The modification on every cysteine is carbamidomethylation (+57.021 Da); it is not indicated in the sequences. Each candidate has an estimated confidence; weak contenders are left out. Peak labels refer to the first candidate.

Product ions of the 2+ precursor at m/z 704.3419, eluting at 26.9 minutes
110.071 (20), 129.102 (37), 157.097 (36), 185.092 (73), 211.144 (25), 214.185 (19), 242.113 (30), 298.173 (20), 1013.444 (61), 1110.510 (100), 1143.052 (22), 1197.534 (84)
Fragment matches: [(1013.444, "y9"), (1110.510, "y10 +P"), (1197.534, "y11 +S"), (211.144, "b2 +IP"), (298.173, "b3 +S"), (157.097, "int PS-CO"), (185.092, "int PS"), (242.113, "int SPG")]
ID: IPSPGSTETAYER 90%
Calculated monoisotopic mass: 1406.6678 Da
Mass error: +1.0 ppm
Backbone bonds with an ion: 3 of 12
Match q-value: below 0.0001

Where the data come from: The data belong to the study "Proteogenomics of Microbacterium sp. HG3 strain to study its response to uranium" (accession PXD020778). Derived from Microbacterium sp. Enzymatic digestion was performed using trypsin. The instrument used was Q Exactive HF.